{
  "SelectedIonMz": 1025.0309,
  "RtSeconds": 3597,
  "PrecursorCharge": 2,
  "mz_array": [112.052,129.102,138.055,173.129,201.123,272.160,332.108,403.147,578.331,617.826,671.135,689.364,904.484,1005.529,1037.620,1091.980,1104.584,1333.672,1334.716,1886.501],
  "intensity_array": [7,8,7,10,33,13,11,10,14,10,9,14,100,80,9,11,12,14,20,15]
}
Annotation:
129.102  y1-H2O
173.129  a2
201.123  b2
272.160  b3
332.108  int(SED)
403.147  int(ASED)
578.331  y5
689.364  y6-NH3
904.484  y8
1005.529  y9
1104.584  y10
Putative peptide: SLASEDITQVTPTQGFNIK - highly likely, 90%
Modifications: none
Chemical formula: C89H145N23O32
Error: +2.3 ppm
Matched intensity: 75%
Bond coverage: 6 of 18
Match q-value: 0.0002
Residues whose order the peaks leave open: S1-L2, S4-Q9, P12-Q14, G15-K19

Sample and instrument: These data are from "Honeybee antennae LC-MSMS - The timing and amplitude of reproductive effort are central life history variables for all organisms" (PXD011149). Taxonomy: Apis mellifera. The enzyme used for digestion was trypsin. Tandem mass spectra were obtained on Q Exactive.